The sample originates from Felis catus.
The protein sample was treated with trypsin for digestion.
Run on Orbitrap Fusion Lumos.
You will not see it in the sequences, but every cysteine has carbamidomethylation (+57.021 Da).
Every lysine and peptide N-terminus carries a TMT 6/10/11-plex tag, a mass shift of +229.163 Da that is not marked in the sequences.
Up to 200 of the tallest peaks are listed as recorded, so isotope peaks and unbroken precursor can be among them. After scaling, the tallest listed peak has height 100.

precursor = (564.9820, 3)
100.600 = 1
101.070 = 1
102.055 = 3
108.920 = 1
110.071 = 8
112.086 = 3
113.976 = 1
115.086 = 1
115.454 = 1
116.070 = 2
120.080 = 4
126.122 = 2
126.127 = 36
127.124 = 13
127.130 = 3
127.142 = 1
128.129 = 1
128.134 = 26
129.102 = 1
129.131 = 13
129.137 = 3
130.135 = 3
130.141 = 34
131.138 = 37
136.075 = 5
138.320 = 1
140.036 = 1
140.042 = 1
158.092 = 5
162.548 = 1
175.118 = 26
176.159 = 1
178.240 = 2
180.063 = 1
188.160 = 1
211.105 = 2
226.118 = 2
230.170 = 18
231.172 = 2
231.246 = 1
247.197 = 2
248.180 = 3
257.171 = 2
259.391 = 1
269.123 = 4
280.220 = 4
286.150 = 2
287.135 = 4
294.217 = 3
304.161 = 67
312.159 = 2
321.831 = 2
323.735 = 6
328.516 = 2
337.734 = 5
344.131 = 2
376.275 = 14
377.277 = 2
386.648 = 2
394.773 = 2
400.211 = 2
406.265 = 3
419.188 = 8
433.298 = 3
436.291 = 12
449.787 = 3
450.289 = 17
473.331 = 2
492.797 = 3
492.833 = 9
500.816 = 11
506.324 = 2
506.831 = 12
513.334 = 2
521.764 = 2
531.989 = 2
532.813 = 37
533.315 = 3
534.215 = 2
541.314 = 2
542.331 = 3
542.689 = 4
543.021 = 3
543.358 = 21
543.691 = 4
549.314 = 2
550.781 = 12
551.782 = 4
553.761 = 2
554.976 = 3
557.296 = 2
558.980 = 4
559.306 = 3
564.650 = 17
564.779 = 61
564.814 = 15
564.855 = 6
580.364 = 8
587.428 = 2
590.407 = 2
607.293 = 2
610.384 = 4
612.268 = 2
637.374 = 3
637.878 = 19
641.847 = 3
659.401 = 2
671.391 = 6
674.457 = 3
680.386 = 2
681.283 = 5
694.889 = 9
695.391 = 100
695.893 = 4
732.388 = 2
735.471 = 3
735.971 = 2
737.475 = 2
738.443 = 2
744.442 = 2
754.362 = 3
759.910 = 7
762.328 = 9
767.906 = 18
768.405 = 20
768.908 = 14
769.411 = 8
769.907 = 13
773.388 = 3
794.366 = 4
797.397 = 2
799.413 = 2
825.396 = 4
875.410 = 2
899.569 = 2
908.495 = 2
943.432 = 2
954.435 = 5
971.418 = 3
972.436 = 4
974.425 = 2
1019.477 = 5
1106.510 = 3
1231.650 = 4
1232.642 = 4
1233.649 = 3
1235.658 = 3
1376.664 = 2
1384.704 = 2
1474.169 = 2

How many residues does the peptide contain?
The peptide is 10 residues long.

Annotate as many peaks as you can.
{"175.118": "y1 +R", "304.161": "y2 +E", "419.188": "y3 +D", "534.215": "y4 +D", "681.283": "y5 +F", "794.366": "y6 +I", "1019.477": "y8 +PQ", "1106.510": "y9 +S", "553.761": "y9++", "587.428": "b1 +K", "294.217": "b1++", "674.457": "b2 +S", "337.734": "b2++", "899.569": "b4 +PQ", "450.289": "b4++", "506.831": "b5++ +I", "580.364": "b6++ +F", "637.878": "b7++ +D", "695.391": "b8++ +D", "759.910": "b9++ +E", "158.092": "y1-NH3", "286.150": "y2-H2O", "287.135": "y2-NH3", "558.980": "precursor-H2O+++", "559.306": "precursor-NH3+++", "226.118": "PQ internal", "101.070": "Q immonium", "102.055": "E immonium", "112.086": "R-NH3 immonium", "120.080": "F immonium", "230.170": "whole tag", "126.122": "reporter ion", "126.127": "reporter ion", "127.124": "reporter ion", "127.130": "reporter ion", "128.129": "reporter ion", "128.134": "reporter ion", "129.131": "reporter ion", "129.137": "reporter ion", "130.135": "reporter ion", "130.141": "reporter ion", "131.138": "reporter ion", "231.172": "whole tag iso1", "695.893": "b8++ iso1"}

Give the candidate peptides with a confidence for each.
KSPQIFDDER
Confidence: confident

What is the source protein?
Unconventional myosin-Id (MYO1E, A0ABI7Y7B4), residues 652 to 661.

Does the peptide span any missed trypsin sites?
1, after K1.

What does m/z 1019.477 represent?
The identity of the m/z 1019.477 peak is y8: the last 8 residues (PQIFDDER), charge 1+.